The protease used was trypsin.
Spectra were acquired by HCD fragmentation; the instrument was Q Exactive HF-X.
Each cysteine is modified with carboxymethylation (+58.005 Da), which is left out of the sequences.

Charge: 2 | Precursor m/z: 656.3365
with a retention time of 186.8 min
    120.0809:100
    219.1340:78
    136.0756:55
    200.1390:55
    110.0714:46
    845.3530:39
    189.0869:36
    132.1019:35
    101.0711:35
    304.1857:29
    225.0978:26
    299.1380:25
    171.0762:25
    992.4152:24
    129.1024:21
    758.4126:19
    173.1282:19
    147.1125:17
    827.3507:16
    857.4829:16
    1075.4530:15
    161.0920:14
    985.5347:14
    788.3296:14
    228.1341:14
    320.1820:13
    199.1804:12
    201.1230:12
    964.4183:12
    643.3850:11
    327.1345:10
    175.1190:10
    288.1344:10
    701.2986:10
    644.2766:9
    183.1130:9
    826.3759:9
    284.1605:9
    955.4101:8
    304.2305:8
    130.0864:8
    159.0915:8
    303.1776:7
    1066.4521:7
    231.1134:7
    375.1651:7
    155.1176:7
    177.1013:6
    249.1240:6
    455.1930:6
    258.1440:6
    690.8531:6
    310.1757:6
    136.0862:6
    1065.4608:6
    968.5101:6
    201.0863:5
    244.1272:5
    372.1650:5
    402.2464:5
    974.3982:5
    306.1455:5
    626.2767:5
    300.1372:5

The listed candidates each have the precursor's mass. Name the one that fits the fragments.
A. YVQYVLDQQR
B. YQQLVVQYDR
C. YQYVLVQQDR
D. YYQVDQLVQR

(D)
Matching b and y ions: 3 for A, 1 for B, 4 for C and 9 for D.

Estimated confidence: almost certain, 99%
Annotated peaks:
Y immonium 136.0756
Q immonium 101.0711
a(2) 299.1380
y(6) 758.4126
y(7) 857.4829
y(8) 985.5347
y(5) 643.3850
b(2) 327.1345
y(1) 175.1190
y(2) 303.1776
b(3) 455.1930
y(8)-NH3 968.5101
y(3) 402.2464